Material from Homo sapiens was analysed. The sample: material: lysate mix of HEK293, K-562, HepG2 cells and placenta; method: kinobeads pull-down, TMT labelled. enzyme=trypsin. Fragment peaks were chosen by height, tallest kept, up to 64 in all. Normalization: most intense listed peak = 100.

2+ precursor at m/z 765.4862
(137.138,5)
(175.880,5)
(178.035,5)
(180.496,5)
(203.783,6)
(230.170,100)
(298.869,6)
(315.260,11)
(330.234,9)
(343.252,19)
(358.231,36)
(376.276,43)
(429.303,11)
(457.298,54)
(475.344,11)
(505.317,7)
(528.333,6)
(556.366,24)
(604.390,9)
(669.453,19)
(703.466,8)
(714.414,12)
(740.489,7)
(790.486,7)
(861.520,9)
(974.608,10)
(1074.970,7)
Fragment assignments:
* 376.28 = y1 +K[+229.1629]
* 475.34 = y2 +V
* 790.49 = y5 +ESV
* 861.52 = y6 +A
* 974.61 = y7 +I
* 343.25 = b1 +[+229.1629]-L
* 457.30 = b2 +N
* 556.37 = b3 +V
* 669.45 = b4 +I
* 740.49 = b5 +A
* 528.33 = y8-H2O²⁺
* 315.26 = a1
* 429.30 = a2
* 230.17 = cleaved tag
Shortlist:
  [+229.1629]-LNVIAESVVK[+229.1629]	high
Elemental formula: C64[13C]8H126N14[15N]2O19
Precursor error: -1.0 ppm
From protein: Polyphosphoinositide phosphatase (FIG4, Q92562)
Taxon: Homo sapiens
Precursor neutral mass: 1528.958 Da